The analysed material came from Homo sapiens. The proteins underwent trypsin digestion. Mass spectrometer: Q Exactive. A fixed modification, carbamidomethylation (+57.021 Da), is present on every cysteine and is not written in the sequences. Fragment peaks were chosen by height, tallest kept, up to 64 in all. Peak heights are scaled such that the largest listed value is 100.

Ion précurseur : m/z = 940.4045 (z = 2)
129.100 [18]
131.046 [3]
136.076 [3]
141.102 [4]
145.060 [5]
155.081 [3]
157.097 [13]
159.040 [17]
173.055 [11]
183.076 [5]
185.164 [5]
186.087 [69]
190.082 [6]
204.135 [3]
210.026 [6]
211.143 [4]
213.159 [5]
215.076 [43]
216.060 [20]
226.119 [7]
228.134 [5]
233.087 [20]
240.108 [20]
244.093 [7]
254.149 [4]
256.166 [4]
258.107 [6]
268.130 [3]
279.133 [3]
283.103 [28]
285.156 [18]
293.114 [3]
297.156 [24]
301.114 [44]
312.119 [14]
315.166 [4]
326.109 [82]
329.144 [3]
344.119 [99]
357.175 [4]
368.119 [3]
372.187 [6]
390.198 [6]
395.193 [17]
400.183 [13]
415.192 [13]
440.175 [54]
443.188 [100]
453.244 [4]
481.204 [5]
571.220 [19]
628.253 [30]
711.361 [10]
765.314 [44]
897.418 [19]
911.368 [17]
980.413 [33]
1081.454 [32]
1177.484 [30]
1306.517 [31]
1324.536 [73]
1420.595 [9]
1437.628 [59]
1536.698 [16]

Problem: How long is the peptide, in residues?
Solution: 16 amino acid residues.

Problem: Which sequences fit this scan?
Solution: {"[Carbamyl]-DGQVINETSQHHDDLE": "high"}

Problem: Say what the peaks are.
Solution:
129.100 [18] unknown
131.046 [3] a1
136.076 [3] unknown
141.102 [4] unknown
145.060 [5] unknown
155.081 [3] unknown
157.097 [13] unknown
159.040 [17] b1
173.055 [11] unknown
183.076 [5] unknown
185.164 [5] int VI-CO
186.087 [69] int GQ
190.082 [6] unknown
204.135 [3] unknown
210.026 [6] unknown
211.143 [4] unknown
213.159 [5] int VI
215.076 [43] unknown
216.060 [20] b2
226.119 [7] unknown
228.134 [5] int QV
233.087 [20] unknown
240.108 [20] unknown
244.093 [7] int NE
254.149 [4] unknown
256.166 [4] unknown
258.107 [6] unknown
268.130 [3] unknown
279.133 [3] unknown
283.103 [28] unknown
285.156 [18] int GQV
293.114 [3] unknown
297.156 [24] unknown
301.114 [44] unknown
312.119 [14] unknown
315.166 [4] unknown
326.109 [82] b3-H2O
329.144 [3] unknown
344.119 [99] b3
357.175 [4] int INE
368.119 [3] int HDD
372.187 [6] unknown
390.198 [6] unknown
395.193 [17] unknown
400.183 [13] unknown
415.192 [13] a4
440.175 [54] unknown
443.188 [100] b4
453.244 [4] unknown
481.204 [5] int HDDL
571.220 [19] unknown
628.253 [30] y5
711.361 [10] unknown
765.314 [44] y6
897.418 [19] unknown
911.368 [17] unknown
980.413 [33] y8
1081.454 [32] y9
1177.484 [30] unknown
1306.517 [31] y11-H2O
1324.536 [73] y11
1420.595 [9] y12-NH3
1437.628 [59] y12
1536.698 [16] y13

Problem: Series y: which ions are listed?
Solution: y5, y6, y8, y9, y11, y12 and y13.

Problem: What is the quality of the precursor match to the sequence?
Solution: Computed m/z 940.4063, giving -1.9 ppm error.